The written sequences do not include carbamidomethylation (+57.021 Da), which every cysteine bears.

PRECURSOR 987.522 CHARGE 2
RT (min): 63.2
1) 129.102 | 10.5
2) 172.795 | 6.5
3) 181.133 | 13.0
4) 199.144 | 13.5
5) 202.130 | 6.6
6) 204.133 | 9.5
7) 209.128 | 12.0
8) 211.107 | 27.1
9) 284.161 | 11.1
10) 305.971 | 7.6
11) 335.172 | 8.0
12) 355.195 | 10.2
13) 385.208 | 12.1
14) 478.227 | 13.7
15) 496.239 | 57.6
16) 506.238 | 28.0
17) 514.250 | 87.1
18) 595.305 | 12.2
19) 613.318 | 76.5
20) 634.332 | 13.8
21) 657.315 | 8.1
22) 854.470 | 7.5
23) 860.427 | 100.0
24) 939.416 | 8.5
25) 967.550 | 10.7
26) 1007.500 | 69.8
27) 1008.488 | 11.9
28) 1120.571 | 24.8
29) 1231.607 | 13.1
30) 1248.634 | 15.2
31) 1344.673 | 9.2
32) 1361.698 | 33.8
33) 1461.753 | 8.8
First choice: [+42.0106]-ALGTEVIQLFPEKGNMGK
Assignment confidence: probable
Modified residues: acetylation on the N-terminus
Elemental formula: C88H144N22O27S
Calculated monoisotopic mass: 1973.0292 Da
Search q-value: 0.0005
Protein: Apoptosis-inducing factor 1, mitochondrial (AIFM1, O95831)
Residues: 325-342
Taxon: Homo sapiens
Neutral mass: 1973.029 Da
Order taken from the database: A1-G3, P11-E12, G14-N15, G17-K18
Fragment ions:
1) 129.102 | 10.5 [y1-H2O]
2) 172.795 | 6.5 [?]
3) 181.133 | 13.0 [?]
4) 199.144 | 13.5 [a2]
5) 202.130 | 6.6 [?]
6) 204.133 | 9.5 [y2]
7) 209.128 | 12.0 [b2-H2O]
8) 211.107 | 27.1 [?]
9) 284.161 | 11.1 [b3]
10) 305.971 | 7.6 [?]
11) 335.172 | 8.0 [y3]
12) 355.195 | 10.2 [PEK internal]
13) 385.208 | 12.1 [b4]
14) 478.227 | 13.7 [?]
15) 496.239 | 57.6 [b5-H2O]
16) 506.238 | 28.0 [y5]
17) 514.250 | 87.1 [b5]
18) 595.305 | 12.2 [b6-H2O]
19) 613.318 | 76.5 [b6]
20) 634.332 | 13.8 [y6]
21) 657.315 | 8.1 [?]
22) 854.470 | 7.5 [b8]
23) 860.427 | 100.0 [y8]
24) 939.416 | 8.5 [?]
25) 967.550 | 10.7 [b9]
26) 1007.500 | 69.8 [y9]
27) 1008.488 | 11.9 [?]
28) 1120.571 | 24.8 [y10]
29) 1231.607 | 13.1 [y11-NH3]
30) 1248.634 | 15.2 [y11]
31) 1344.673 | 9.2 [y12-NH3]
32) 1361.698 | 33.8 [y12]
33) 1461.753 | 8.8 [?]

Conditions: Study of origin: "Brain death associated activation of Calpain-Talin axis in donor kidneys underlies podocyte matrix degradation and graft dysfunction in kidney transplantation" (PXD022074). The sample comes from Homo sapiens. Sample details: run type: fraction series; material: kidney cortex biopsy, pooled; fraction: gel slice 11. The protein sample was treated with trypsin for digestion. MS instrument: Q Exactive HF.